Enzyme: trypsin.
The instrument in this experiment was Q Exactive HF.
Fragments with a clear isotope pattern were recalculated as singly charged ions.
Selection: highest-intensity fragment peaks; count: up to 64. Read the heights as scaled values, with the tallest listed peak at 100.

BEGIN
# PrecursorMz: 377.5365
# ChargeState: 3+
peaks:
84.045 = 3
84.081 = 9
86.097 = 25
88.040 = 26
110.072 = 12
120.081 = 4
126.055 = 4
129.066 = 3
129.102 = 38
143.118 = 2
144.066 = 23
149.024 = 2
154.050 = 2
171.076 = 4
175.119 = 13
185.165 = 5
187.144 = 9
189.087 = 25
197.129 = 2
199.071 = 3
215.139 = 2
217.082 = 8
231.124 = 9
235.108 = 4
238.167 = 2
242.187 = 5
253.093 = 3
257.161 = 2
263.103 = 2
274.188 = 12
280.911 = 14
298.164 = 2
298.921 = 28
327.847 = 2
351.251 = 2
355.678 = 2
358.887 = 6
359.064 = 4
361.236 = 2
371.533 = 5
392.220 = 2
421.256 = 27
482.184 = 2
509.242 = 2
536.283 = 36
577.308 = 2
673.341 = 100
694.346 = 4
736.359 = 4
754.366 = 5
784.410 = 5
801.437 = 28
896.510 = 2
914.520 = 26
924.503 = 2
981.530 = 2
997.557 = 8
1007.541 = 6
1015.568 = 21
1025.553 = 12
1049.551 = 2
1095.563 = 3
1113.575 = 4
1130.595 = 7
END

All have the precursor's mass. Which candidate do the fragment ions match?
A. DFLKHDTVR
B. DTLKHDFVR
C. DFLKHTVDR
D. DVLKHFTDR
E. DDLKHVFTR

Candidate B, DTLKHDFVR.

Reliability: 99%
Annotation:
- 84.081: immonium K-NH3
- 86.097: immonium L/I
- 88.040: a1
- 110.072: immonium H
- 120.081: immonium F
- 175.119: y1
- 187.144: int(TL-CO)
- 189.087: a2
- 197.129: int(TL-H2O)
- 199.071: b2-H2O
- 215.139: int(TL)
- 217.082: b2
- 235.108: int(DF-CO)
- 242.187: int(LK)
- 253.093: int(HD)
- 257.161: y2-NH3
- 263.103: int(DF)
- 274.188: y2
- 298.164: b5²⁺
- 355.678: b6²⁺
- 371.533: precursor-H2O³⁺
- 392.220: y6-H2O²⁺
- 421.256: y3
- 536.283: y4
- 577.308: b5-H2O
- 673.341: y5
- 784.410: y6-NH3
- 801.437: y6
- 896.510: y7-H2O
- 914.520: y7
- 997.557: y8-H2O
- 1015.568: y8
- 1130.595: precursor